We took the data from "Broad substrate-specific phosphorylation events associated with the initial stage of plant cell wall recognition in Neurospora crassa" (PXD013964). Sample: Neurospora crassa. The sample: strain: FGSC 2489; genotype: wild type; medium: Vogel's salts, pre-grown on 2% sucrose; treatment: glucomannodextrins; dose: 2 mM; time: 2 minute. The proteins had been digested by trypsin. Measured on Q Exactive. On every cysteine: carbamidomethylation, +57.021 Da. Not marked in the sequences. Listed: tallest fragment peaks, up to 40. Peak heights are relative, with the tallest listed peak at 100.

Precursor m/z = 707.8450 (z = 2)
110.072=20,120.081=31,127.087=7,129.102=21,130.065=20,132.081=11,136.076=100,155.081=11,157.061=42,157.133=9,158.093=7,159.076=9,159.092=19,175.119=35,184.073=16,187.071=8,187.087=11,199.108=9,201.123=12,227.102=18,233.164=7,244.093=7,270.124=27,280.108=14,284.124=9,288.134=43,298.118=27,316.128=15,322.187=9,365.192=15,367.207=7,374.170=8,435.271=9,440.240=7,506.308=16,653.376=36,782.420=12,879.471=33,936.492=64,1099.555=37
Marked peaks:
175.12: y1
322.19: y2
435.27: y3
506.31: y4
653.38: y5
782.42: y6
879.47: y7
440.24: y7++
936.49: y8
1099.56: y9
316.13: b2
158.09: y1-NH3
298.12: b2-H2O
288.13: a2
127.09: GP-CO internal
155.08: GP internal
199.11: PE-CO internal
227.10: PE internal
284.12: GPE internal
374.17: PEF internal
120.08: Imm-F
136.08: Imm-Y
159.09: Imm-W
Ranked matches:
#1 EWYGPEFALFR [high, 99%]
Calculated mass: 1413.6717 Da; Matched intensity: 69%; Bonds covered: 9 of 10; Protein match: Pumilio domain-containing protein (NCU09380, Q7SCW4); Protein positions: 247-257; Species: Neurospora crassa; Neutral mass: 1413.675 Da; Residues the ladder does not order: E1-W2